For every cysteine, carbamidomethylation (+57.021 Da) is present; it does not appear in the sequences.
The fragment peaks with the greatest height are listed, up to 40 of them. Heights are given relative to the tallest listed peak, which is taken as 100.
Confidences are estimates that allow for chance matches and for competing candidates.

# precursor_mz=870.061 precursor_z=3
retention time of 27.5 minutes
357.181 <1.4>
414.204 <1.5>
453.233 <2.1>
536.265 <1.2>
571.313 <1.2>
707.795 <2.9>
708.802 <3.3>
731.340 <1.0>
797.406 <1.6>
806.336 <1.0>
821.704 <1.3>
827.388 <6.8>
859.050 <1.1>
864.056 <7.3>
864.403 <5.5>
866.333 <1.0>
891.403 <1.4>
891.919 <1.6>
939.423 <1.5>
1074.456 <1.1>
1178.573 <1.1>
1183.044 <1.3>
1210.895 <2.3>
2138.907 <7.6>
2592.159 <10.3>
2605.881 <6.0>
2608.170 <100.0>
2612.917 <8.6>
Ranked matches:
- QDLITCVHNIPDQCSPSPCNPR [highly likely]
Modifications: only the fixed ones
Calculated mass: 2607.1628 Da
Matched intensity: 77%
Observed mass: 2607.161 Da
Residues the ladder does not order: Q1-D2, V7-I10, P11-Q13, C14-S15, P16-R22
Assigned peaks:
357.181 <1.4> b3
414.204 <1.5> ?
453.233 <2.1> b4-NH3
536.265 <1.2> ?
571.313 <1.2> b5
707.795 <2.9> y12++
708.802 <3.3> ?
731.340 <1.0> b6
797.406 <1.6> ?
806.336 <1.0> ?
821.704 <1.3> ?
827.388 <6.8> y7
859.050 <1.1> ?
864.056 <7.3> prec-H2O+++
864.403 <5.5> prec-NH3+++
866.333 <1.0> ?
891.403 <1.4> b15++
891.919 <1.6> ?
939.423 <1.5> y16++
1074.456 <1.1> y9
1178.573 <1.1> ?
1183.044 <1.3> y20++
1210.895 <2.3> ?
2138.907 <7.6> y18
2592.159 <10.3> ?
2605.881 <6.0> ?
2608.170 <100.0> prec
2612.917 <8.6> ?

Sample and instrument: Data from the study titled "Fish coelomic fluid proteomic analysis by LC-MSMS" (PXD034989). Sample details: organism: Oncorhynchus mykiss. The peptides come from proteins digested with trypsin. The mass spectrometer was timsTOF Pro.